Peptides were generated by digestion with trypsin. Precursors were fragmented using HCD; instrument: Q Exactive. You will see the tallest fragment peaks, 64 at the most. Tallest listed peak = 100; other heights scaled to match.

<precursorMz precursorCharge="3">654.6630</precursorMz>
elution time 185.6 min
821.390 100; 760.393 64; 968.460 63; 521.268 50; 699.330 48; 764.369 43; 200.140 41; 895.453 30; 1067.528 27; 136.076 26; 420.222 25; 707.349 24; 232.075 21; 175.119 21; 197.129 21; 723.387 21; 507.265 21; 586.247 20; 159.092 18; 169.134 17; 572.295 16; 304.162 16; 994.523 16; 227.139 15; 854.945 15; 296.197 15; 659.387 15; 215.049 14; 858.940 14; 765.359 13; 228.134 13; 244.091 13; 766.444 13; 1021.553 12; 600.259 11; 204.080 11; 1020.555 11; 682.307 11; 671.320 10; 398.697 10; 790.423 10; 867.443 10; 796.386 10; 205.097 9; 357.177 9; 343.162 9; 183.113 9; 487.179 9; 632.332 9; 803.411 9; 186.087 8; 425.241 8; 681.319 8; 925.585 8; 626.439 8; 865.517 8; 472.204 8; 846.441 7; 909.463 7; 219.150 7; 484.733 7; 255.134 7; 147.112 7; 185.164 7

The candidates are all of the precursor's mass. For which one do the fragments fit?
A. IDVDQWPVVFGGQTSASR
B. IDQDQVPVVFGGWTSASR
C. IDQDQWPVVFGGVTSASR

B, IDQDQVPVVFGGWTSASR.

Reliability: 0.99
Explained peaks: 159.09 = immonium W | 169.13 = int. VP-CO | 175.12 = y1+ | 197.13 = int. VP | 200.14 = int. QV-CO | 205.10 = int. FG | 228.13 = int. QV | 296.20 = int. VPV | 343.16 = int. DQV | 357.18 = b3+ | 420.22 = y4+ | 472.20 = b4+ | 484.73 = y9++ | 487.18 = int. DQDQ | 521.27 = y5+ | 600.26 = b5+ | 632.33 = y12++ | 681.32 = b6-H2O+ | 682.31 = b6-NH3+ | 699.33 = b6+ | 707.35 = y6+ | 764.37 = y7+ | 796.39 = b7+ | 803.41 = y15++ | 821.39 = y8+ | 867.44 = y16++ | 895.45 = b8+ | 968.46 = y9+ | 994.52 = b9+ | 1067.53 = y10+